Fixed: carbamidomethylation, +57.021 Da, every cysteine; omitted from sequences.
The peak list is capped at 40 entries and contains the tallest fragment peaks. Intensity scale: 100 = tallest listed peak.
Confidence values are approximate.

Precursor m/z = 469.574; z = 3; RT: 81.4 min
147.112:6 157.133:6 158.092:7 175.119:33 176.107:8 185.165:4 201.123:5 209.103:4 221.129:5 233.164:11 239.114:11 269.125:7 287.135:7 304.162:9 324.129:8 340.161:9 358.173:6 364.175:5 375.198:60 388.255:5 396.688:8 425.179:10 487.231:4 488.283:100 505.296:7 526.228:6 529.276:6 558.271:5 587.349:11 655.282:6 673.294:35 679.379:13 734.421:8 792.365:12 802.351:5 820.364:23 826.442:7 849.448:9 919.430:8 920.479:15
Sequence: FTTHADFVLAER - 99%
Molecular formula: C64H95N17O19
Theoretical neutral mass: 1405.6990 Da
Intensity explained: 81%
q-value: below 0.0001
Source protein: Peptidase M3 (B9G79_03510, A0A1Z3ND55)
Residues: 277-288
Protein's organism: Bdellovibrio bacteriovorus
Measured neutral mass: 1405.700 Da
Residues whose order the peaks leave open: F1-T3
Explained peaks:
147.112 6 ?
157.133 6 ?
158.092 7 y1-NH3
175.119 33 y1
176.107 8 ?
185.165 4 ?
201.123 5 ?
209.103 4 internal-HA
221.129 5 a2
233.164 11 ?
239.114 11 internal-TH
269.125 7 ?
287.135 7 y2-NH3
304.162 9 y2
324.129 8 internal-HAD
340.161 9 internal-TTH
358.173 6 y3-NH3
364.175 5 ?
375.198 60 y3
388.255 5 ?
396.688 8 ?
425.179 10 internal-THAD
487.231 4 b4
488.283 100 y4
505.296 7 ?
526.228 6 ?
529.276 6 y9 2+
558.271 5 b5
587.349 11 y5
655.282 6 b6-H2O
673.294 35 b6
679.379 13 ?
734.421 8 y6
792.365 12 a7
802.351 5 b7-H2O
820.364 23 b7
826.442 7 ?
849.448 9 y7
919.430 8 b8
920.479 15 y8

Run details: Digestion enzyme: trypsin. Fragmentation used: HCD.